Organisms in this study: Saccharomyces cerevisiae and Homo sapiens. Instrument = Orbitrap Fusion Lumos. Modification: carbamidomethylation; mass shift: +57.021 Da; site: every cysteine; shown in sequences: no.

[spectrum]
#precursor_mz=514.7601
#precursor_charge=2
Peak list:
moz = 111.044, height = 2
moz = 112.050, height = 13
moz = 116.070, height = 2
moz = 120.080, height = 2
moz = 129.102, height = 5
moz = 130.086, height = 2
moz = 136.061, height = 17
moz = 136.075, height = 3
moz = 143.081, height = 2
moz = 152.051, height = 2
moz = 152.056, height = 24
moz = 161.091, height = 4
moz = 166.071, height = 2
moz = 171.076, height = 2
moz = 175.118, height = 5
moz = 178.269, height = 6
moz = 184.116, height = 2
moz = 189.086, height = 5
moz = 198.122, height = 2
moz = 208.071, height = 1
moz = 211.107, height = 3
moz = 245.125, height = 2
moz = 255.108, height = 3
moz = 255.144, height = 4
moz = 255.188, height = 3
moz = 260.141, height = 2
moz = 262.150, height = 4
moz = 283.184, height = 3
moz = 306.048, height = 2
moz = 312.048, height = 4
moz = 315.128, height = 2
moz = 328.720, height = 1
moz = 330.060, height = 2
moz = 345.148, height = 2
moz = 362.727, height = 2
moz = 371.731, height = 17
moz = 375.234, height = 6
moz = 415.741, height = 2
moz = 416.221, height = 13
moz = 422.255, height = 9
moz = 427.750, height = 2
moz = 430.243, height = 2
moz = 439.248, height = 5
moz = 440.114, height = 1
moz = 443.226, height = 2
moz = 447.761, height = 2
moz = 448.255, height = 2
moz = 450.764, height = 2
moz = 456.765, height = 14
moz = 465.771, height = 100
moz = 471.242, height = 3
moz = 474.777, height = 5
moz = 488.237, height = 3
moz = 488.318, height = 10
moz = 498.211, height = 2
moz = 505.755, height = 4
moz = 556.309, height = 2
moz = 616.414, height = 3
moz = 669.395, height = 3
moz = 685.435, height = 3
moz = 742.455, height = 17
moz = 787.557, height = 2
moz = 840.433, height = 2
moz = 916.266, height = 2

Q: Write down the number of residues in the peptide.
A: Length: 9 residues.

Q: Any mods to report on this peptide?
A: Modified: yes (phosphorylation on S4).

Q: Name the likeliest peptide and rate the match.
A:
* STGS(+79.97)KLLSR, probability 0.99

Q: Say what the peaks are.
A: 465.771: precursor-H3PO4++ | 371.731: y7-H3PO4++ | 742.455: y7-H3PO4 | 488.318: y4 | 422.255: y8-H3PO4++ | 375.234: y3 | 175.118: y1 | 189.086: b2 | 505.755: precursor-H2O++ | 262.150: y2 | 161.091: a2 | 616.414: y5 | 685.435: y6-H3PO4 | 669.395: b7-H3PO4 | 471.242: y8++ | 840.433: y7 | 315.128: b4-H3PO4 | 171.076: b2-H2O | 556.309: b6-H3PO4 | 443.226: b5-H3PO4 | 245.125: y2-NH3

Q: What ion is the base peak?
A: m/z 465.771 corresponds to precursor-H3PO4++, i.e. the whole peptide after loss of phosphoric acid.

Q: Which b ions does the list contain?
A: b2.

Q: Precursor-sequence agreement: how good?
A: The mass error is -0.7 ppm, as the calculated m/z is 514.7604.

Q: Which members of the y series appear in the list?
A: y1, y2, y3, y4, y5, y7 and y8.